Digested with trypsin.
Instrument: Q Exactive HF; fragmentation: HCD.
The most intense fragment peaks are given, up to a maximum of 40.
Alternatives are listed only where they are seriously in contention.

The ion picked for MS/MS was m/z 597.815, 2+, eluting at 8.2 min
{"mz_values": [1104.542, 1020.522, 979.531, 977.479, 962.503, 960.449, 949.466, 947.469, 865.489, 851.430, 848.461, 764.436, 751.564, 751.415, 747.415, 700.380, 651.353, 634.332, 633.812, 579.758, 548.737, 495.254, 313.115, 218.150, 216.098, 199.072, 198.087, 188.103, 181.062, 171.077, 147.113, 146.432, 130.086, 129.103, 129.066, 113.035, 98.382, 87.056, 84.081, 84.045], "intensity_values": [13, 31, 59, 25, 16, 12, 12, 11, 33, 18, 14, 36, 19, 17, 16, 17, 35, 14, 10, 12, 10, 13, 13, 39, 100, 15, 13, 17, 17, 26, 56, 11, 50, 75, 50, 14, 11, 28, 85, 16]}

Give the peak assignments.
m/z 84.08: imm(K-NH3)
m/z 87.06: imm(N)
m/z 129.10: y1-H2O
m/z 130.09: y1-NH3
m/z 147.11: y1
m/z 188.10: a2
m/z 198.09: b2-H2O
m/z 199.07: b2-NH3
m/z 216.10: b2
m/z 218.15: y2
m/z 313.12: b3-NH3
m/z 495.25: y4
m/z 634.33: y5-NH3
m/z 651.35: y5
m/z 700.38: b6
m/z 747.42: y6-NH3
m/z 764.44: y6
m/z 848.46: y7-NH3
m/z 865.49: y7
m/z 960.45: b8-NH3
m/z 962.50: y8-NH3
m/z 977.48: b8
m/z 979.53: y8

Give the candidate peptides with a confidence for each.
TNNTIRYNAK 99%

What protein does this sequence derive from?
Large ribosomal subunit protein eL39 (RPL39, P04650), residues 31 to 40.

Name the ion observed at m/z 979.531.
The ion y8 accounts for m/z 979.531: the last 8 residues (NTIRYNAK), charge 1+.

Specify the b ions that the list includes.
b2, b6 and b8.

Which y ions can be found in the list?
y1, y2, y4, y5, y6, y7 and y8.